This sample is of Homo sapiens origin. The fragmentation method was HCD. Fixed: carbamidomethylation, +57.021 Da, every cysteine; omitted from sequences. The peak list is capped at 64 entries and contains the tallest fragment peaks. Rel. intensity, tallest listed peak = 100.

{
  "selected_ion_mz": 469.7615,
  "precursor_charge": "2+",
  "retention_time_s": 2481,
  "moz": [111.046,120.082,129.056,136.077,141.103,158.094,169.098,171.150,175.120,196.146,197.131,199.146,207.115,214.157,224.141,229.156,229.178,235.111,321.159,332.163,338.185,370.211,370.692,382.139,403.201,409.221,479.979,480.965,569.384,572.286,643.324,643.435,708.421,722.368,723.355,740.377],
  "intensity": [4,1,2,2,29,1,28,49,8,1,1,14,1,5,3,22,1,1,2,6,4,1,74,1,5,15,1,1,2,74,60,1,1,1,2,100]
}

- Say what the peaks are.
  136.077 is imm. Y, 141.103 is PA-CO internal, 158.094 is y1-NH3, 169.098 is PA internal, 171.150 is a2, 175.120 is y1, 197.131 is VP internal, 199.146 is b2, 207.115 is AY-CO internal, 235.111 is AY internal, 321.159 is y2-NH3, 332.163 is PAY internal, 338.185 is y2, 370.692 is y6++, 403.201 is PAYA internal, 409.221 is y3, 572.286 is y4, 643.324 is y5, 723.355 is y6-NH3, 740.377 is y6

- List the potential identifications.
  1) VVPAYAYR (prob. 99%)

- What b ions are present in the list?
  b2.

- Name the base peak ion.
  It is y6 at m/z 740.377: the last 6 residues (PAYAYR), charge 1+.

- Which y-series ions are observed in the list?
  y1, y2, y3, y4, y5 and y6.

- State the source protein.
  Sialidase-2 (NEU2, Q9Y3R4), residues 175 to 182.